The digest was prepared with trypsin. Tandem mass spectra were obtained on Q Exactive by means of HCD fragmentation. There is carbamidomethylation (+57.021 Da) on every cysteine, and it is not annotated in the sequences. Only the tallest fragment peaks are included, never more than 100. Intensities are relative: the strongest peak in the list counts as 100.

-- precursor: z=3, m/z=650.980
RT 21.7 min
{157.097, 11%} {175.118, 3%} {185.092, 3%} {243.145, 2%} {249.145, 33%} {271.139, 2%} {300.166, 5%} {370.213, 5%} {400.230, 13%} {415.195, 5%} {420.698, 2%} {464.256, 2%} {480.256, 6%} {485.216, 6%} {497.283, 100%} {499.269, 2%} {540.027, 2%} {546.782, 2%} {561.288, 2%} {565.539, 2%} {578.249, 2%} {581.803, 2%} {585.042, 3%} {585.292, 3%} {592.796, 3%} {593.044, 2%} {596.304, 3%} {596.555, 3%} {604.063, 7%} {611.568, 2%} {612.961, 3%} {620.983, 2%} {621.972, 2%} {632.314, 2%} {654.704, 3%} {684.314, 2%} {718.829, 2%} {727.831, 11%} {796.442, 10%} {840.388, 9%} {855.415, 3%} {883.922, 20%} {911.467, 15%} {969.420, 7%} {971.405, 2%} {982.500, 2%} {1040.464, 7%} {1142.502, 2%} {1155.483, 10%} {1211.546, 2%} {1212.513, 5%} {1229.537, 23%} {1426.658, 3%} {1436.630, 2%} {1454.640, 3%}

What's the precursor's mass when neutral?
It comes to 1949.918 Da, via (m/z − 1.00728) × 3.

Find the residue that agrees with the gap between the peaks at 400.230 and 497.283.
The observed gap, 97.053, agrees with the residue mass of proline (P), 97.053.

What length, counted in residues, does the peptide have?
A total of 17 residues.

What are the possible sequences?
1. SPGTRPEDEADGK[GG]PPQR	99%

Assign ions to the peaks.
ion	m/z
y1	175.118
y3	400.230
y4	497.283
y4(2+)	249.145
y5(2+)	370.213
y6	796.442
y7	911.467
y8	982.500
y14(2+)	855.415
y15(2+)	883.922
y16(3+)	621.972
b2	185.092
b5	499.269
b8	840.388
b8(2+)	420.698
b9	969.420
b9(2+)	485.216
b10	1040.464
b11	1155.483
b11(2+)	578.249
b12	1212.513
b13	1454.640
b13(2+)	727.831
y4-NH3	480.256
b13-H2O	1436.630
b13-H2O(2+)	718.829
a2	157.097
a13	1426.658
int GK[GG]	300.166
int DGK[GG]	415.195